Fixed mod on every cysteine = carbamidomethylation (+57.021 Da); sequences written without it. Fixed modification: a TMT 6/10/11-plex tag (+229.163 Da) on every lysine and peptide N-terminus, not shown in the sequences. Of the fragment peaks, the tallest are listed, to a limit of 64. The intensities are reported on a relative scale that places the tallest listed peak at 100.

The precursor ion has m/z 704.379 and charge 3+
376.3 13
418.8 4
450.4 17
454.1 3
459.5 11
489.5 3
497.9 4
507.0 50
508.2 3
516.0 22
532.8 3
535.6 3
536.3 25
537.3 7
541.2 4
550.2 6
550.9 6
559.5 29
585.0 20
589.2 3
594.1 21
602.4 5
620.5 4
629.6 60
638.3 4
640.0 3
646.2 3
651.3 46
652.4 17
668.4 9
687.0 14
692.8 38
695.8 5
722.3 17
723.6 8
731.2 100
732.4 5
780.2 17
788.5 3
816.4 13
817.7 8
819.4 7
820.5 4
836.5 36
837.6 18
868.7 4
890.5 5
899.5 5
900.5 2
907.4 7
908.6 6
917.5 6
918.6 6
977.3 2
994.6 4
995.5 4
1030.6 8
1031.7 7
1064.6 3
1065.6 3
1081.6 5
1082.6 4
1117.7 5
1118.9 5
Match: SVWTITLSSANADCK
Reliability: secure, 99%
Modified residues: only the fixed ones; Chemical formula: C86[13C]8H153N21[15N]2O29S; Calculated monoisotopic mass: 2110.1134 Da; Explained intensity: 67%; Bonds covered: 11 of 14; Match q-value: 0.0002; Protein match: F-actin-capping protein subunit alpha (PAPYR_4139, A0ABQ8UKL0); Protein positions: 171-185; Order taken from the database: S1-W3, T4-I5
Labelled peaks:
* 376.3 = y1
* 497.9 = y7^2
* 507.0 = b7-18^2
* 516.0 = b7^2
* 536.3 = y2
* 537.3 = y2 13C
* 541.2 = y8^2
* 559.5 = b8^2
* 602.4 = b3
* 629.6 = b10-18^2
* 651.3 = y3
* 652.4 = y3 13C
* 722.3 = y4
* 731.2 = b12^2
* 816.4 = b5
* 819.4 = y5-17
* 820.5 = y5-17 13C
* 836.5 = y5
* 837.6 = y5 13C
* 890.5 = y6-17
* 907.4 = y6
* 908.6 = y6 13C
* 917.5 = b6
* 994.6 = y7
* 995.5 = y7 13C
* 1030.6 = b7
* 1081.6 = y8
* 1082.6 = y8 13C
* 1117.7 = b8

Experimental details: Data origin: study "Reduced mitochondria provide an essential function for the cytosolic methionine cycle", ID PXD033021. Origin (species): Paratrimastix pyriformis. Sample details: material: cells; tmt channels: differential centrifugation subcellular fractions (LOPIT). Protease: trypsin. MS2 spectra: CID, acquired on Orbitrap Fusion. Low-resolution MS/MS; allow 0.5 m/z on fragment masses.